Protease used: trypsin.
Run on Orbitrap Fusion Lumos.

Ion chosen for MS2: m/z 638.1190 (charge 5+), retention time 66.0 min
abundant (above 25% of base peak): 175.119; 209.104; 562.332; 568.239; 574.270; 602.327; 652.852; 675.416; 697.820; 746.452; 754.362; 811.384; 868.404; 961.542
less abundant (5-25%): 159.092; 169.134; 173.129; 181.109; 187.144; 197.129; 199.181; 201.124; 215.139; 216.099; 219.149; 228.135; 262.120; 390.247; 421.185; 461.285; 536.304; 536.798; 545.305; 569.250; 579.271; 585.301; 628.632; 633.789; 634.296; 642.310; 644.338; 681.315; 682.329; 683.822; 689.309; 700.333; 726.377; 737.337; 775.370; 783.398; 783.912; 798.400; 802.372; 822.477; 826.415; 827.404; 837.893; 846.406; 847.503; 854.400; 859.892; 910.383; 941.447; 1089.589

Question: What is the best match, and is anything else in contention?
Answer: HAETELNDAREQINNFTNQNTALTASKR [99%]

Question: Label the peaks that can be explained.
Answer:
- 697.820: b12^2
- 562.332: y5
- 652.852: y12^2
- 568.239: b5
- 868.404: b15^2
- 746.452: y7
- 961.542: y9
- 675.416: y6
- 754.362: b13^2
- 602.327: y11^2
- 811.384: b14^2
- 209.104: b2
- 175.119: y1
- 847.503: y8
- 859.892: b15-NH3^2
- 461.285: y4
- 726.377: y13^2
- 681.315: b6
- 536.798: y10-NH3^2
- 689.309: b12-NH3^2
- 215.139: int. LT
- 187.144: int. LT-CO
- 910.383: b8
- 783.398: y14^2
- 644.338: y12-NH3^2
- 545.305: y10^2
- 634.296: b11^2 M+1
- 579.271: b15^3
- 197.129: int. LT-H2O
- 536.304: y10-H2O^2
- 633.789: b11^2
- 390.247: y3
- 802.372: b14-H2O^2
- 216.099: int. TN
- 421.185: b4-H2O
- 262.120: int. NF
- 228.135: int. LN
- 181.109: a2

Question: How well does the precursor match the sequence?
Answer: The computed m/z is 638.1163; the error is therefore +4.3 ppm.

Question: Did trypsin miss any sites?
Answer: 2, namely after R10 and K27.

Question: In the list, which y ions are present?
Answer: y1, y3, y4, y5, y6, y7, y8, y9, y10, y11, y12, y13 and y14.